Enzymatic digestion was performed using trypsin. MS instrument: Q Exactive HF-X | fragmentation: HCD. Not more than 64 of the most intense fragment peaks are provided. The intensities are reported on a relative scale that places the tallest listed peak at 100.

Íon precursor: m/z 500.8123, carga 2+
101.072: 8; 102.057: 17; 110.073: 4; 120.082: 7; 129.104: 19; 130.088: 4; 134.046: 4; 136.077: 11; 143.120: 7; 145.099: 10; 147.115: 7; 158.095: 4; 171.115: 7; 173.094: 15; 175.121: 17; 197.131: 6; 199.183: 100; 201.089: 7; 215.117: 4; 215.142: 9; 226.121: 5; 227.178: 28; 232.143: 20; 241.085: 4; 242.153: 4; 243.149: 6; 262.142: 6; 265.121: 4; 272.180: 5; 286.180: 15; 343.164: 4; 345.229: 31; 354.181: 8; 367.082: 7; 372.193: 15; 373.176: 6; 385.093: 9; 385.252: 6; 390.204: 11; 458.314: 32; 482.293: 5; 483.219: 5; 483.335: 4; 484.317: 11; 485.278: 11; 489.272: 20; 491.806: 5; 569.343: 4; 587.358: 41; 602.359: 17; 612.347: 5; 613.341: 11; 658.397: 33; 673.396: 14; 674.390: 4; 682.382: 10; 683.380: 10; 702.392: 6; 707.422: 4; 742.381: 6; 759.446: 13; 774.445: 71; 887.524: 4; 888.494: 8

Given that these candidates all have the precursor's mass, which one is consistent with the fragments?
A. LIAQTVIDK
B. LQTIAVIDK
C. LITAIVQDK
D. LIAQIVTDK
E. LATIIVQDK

Answer: C
b and y ions that find a matching peak: 5 for A, 5 for B, 9 for C, 5 for D and 7 for E.

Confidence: 99%
Peak identities:
immonium Q: 101.072
y1-H2O: 129.104
y1-NH3: 130.088
y1: 147.115
a2: 199.183
b2: 227.178
y2: 262.142
int. ITA: 286.180
int. VQD: 343.164
y3-H2O: 372.193
y3-NH3: 373.176
int. TAIV: 385.252
y3: 390.204
y4: 489.272
p-H2O^2+: 491.806
y5: 602.359
y6: 673.396
y7: 774.445
y8: 887.524
Looks chimeric with: NKEIQETAEILGR (3+, m/z 500.95): y1 175.121, y2 232.143, b2 243.149, y3 345.229, y4 458.314, b4 485.278, y5 587.358, b5 613.341, y6 658.397, b6 742.381, y7 759.446, y8 888.494